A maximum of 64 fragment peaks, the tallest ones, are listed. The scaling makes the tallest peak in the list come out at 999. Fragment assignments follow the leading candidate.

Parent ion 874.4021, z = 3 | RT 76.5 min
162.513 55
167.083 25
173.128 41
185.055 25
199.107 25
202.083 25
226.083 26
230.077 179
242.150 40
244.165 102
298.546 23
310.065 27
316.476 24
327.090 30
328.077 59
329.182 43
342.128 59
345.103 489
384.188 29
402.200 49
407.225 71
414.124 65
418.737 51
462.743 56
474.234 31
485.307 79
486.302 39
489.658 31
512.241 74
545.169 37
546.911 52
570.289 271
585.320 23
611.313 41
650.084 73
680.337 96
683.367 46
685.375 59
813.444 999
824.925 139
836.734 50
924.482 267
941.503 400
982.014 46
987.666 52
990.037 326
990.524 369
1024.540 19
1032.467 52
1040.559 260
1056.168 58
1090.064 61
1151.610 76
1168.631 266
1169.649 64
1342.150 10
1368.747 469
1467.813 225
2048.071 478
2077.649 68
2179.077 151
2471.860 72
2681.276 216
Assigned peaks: 199.107 (PT internal), 202.083 (a2), 230.077 (b2), 242.150 (IQ internal), 244.165 (y2), 327.090 (b3-H2O), 328.077 (b3-NH3), 329.182 (SIQ internal), 345.103 (b3), 407.225 (y7++), 462.743 (y8-NH3++), 486.302 (y4), 512.241 (PSNNV internal), 545.169 (b5-H3PO4), 570.289 (PTENK internal), 611.313 (PSNNVV internal), 813.444 (y7), 924.482 (y8-NH3), 941.503 (y8), 990.037 (y18++), 1024.540 (y19-H3PO4++), 1090.064 (y20-H3PO4++), 1151.610 (y10-NH3), 1168.631 (y10), 1368.747 (y12), 1467.813 (y13), 2048.071 (y19-H3PO4)
First choice: DNDMS(ph)PSNNVVSIQVQPTENKPK (highly likely, 95%)
Modifications: phosphorylation on S5 | Elemental formula: C105H174N31O43PS | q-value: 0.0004 | Neutral mass: 2620.184 Da | Order taken from the database: D1-N2, M4-S5, P6-V10, S12-I13, Q14-V15, P17-E19, N20-K21, P22-K23

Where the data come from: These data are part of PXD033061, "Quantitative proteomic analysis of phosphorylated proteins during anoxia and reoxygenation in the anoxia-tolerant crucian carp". The specimen is from Carassius carassius. Sample details: material: brain; extract: phosphopeptides (TiO2 enrichment). Proteolytic enzyme: trypsin. The mass spectrometer used for acquisition was Q Exactive.